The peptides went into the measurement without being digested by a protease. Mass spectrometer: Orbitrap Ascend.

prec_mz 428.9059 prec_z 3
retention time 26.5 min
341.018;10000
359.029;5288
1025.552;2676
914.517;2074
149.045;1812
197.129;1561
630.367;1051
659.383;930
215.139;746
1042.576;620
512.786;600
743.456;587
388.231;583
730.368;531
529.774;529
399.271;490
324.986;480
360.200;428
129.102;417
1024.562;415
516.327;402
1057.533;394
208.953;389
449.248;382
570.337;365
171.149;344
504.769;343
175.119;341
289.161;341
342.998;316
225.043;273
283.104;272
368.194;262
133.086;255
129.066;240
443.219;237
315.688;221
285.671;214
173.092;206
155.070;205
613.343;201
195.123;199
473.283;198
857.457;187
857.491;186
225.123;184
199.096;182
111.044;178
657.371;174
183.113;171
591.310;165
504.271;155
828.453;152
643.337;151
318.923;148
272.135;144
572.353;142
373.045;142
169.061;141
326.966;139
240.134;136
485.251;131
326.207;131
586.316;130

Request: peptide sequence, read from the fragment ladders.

Precursor (3+) at m/z 428.9059: neutral mass 1283.696 Da.

y series, read from the C-terminus, beginning at water plus a proton (19.018):
y1 175.119: +156.101 = R
y2 289.161: +114.042 = N
y3 388.231: +99.070 = V
y4 516.327: +128.096 = K
y5 630.367: +114.040 = N
y6 743.456: +113.089 = L/I
y7 857.491: +114.035 = N
y8 914.517: +57.026 = G
y9 1042.576: +128.059 = Q
Whole peptide (MH+) minus the last y ion: 242.13 = a gap that could be E + L/I, or K + N

Sequence with mass gaps: (242.13 Da)QGNLNKVNR. Mass does not tell L from I, so L stands for either.

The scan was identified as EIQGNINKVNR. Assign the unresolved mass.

The gap of 242.13 is EI, calculated 242.127.
The whole peptide comes to 1283.695 Da, against 1283.696 measured.

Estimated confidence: 99%
Assigned peaks: 175.119 y1+; 215.139 a2+; 225.123 b2-H2O+; 272.135 y2-NH3+; 289.161 y2+; 315.688 y5++; 388.231 y3+; 449.248 b8++; 516.327 y4+; 613.343 y5-NH3+; 630.367 y5+; 743.456 y6+; 857.491 y7+; 914.517 y8+; 1025.552 y9-NH3+; 1042.576 y9+
Probable co-eluting peptide: EASPLGAGR, 2+, precursor 429.23. Ions: 360.200 y4+; 473.283 y5+; 570.337 y6+; 657.371 y7+